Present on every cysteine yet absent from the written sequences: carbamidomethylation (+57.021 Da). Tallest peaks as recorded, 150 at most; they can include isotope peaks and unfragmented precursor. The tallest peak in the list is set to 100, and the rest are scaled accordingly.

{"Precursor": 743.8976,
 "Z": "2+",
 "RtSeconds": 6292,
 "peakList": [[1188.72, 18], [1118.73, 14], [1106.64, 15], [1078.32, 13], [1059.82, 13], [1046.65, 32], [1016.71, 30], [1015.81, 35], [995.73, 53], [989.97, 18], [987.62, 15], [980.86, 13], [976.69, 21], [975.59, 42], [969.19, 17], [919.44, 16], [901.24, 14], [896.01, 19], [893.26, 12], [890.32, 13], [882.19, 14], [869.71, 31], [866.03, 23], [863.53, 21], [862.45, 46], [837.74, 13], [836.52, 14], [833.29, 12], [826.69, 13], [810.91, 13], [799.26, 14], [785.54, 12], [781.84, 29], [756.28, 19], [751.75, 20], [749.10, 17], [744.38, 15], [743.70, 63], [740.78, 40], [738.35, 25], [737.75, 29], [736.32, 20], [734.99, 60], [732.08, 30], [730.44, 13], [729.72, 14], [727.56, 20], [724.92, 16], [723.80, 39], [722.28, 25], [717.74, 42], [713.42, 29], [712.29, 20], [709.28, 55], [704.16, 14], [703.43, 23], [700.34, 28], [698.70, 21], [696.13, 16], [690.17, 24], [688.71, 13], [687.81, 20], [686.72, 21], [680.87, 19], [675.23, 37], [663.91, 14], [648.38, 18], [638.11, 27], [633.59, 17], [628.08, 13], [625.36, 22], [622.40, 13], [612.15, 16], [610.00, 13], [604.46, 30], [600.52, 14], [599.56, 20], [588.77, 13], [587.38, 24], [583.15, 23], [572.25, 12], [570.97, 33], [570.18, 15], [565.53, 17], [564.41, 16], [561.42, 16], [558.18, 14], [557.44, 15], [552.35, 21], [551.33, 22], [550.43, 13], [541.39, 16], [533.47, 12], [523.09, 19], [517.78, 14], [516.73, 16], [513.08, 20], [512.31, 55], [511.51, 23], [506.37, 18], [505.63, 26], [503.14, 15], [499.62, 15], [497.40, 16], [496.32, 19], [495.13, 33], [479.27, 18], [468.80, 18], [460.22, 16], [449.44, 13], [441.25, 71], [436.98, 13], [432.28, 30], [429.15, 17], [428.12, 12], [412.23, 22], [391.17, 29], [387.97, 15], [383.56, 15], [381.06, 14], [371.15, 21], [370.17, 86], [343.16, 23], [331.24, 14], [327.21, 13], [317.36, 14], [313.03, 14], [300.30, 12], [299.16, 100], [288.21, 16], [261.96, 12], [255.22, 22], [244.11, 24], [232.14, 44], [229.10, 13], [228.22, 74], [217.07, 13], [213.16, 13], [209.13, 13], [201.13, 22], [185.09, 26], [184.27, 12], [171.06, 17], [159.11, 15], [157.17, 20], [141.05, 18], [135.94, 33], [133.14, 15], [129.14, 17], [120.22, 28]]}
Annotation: 157.17 = y1-18, 228.22 = b2, 232.14 = y2, 299.16 = b3, 331.24 = y3, 370.17 = b4, 371.15 = b4+i, 432.28 = y4, 441.25 = b5, 512.31 = b6, 561.42 = y5, 625.36 = b7, 648.38 = y6, 730.44 = y7-17, 734.99 = precursor-18(2+), 862.45 = y8, 863.53 = y8+i, 975.59 = y9, 976.69 = y9+i, 1046.65 = y10, 1188.72 = y12
Interpretation: [Carbamyl]-ALAAAAIDVSETVGR - 90%
PTMs: carbamylation on the N-terminus | Precursor mass error: +1.3 ppm | Intensity explained: 24% | Bonds covered: 11 of 14 | Protein match: Fructose-1,6-bisphosphatase class 1 (fbp, A9W1C8) | Protein positions: 32-46 | Organism: Methylorubrum extorquens | Order not fixed by the main ion series: A1-L2, D8-V9, G14-R15

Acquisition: Biological source: Methylorubrum extorquens PA1. Experimental condition: strain: PA1; material: bacterial cells; setting: in planta (Arabidopsis thaliana phyllosphere). Proteolysis was carried out with trypsin. Mass spectrometer Orbitrap Fusion, fragmentation HCD. Expect fragment mass errors of up to 0.5 m/z.